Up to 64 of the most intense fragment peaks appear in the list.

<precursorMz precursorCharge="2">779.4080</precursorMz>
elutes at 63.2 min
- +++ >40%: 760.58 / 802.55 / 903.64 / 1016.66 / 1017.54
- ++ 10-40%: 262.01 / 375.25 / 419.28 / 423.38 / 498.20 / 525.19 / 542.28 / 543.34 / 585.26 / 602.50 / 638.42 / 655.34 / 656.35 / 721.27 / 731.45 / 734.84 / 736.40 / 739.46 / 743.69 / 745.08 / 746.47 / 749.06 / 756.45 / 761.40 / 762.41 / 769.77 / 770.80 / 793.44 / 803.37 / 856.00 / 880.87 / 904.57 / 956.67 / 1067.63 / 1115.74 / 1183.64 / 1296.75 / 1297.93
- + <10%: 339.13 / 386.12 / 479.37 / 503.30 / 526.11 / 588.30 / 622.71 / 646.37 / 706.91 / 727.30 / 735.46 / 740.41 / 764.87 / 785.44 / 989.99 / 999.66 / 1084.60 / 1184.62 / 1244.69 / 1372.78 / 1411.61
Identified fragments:
375.25  y3+
602.50  y5+
731.45  y6+
802.55  y7+
903.64  y8+
1016.66  y9+
1115.74  y10+
1372.78  y12+
542.28  b5+
655.34  b6+
756.45  b7+
956.67  b9+
1084.60  b10+
1183.64  b11+
1296.75  b12+
785.44  y7-NH3+
525.19  b5-NH3+
638.42  b6-NH3+
739.46  b7-NH3+
1067.63  b10-NH3+
543.34  b5+ isotope
656.35  b6+ isotope
740.41  b7-NH3+ isotope
803.37  y7+ isotope
904.57  y8+ isotope
1017.54  y9+ isotope
1184.62  b11+ isotope
1297.93  b12+ isotope
Suggested sequence: ANEQVLTAEQVIDK [0.99]
PTMs: none
Chemical formula: C66H112N18O25
Theoretical neutral mass: 1556.8046 Da
Intensity explained: 60%
Backbone bonds with an ion: 10 of 13
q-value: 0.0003
From protein: GTP pyrophosphokinase (relA, O54408)
Protein positions: 2-15
Taxon: Bacillus subtilis
Observed mass: 1556.801 Da
Stretches of unproven order: A1-N2, E3-Q4, D13-K14

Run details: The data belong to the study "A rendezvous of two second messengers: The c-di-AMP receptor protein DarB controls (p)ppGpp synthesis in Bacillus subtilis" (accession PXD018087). The sample comes from Bacillus subtilis subsp. subtilis str. 168. The study sought binding partners of the c-di-AMP receptor protein DarB in Bacillus subtilis. His-tagged DarB immobilised on a Ni-NTA column was incubated with B. subtilis crude extract, with an empty vector column as control. In vivo, Strep-tagged DarB or an empty vector was enriched from cells grown at low or high potassium, and co-eluting proteins were identified by LC-MS/MS of gel bands. Recorded for this sample: strain: 168; material: affinity pull-down eluate; extract: SDS-PAGE gel band, in-gel trypsin digest. Enzyme used for proteolysis: trypsin. Frag. method: CID. The fragment scans are low resolution (about ±0.5 m/z).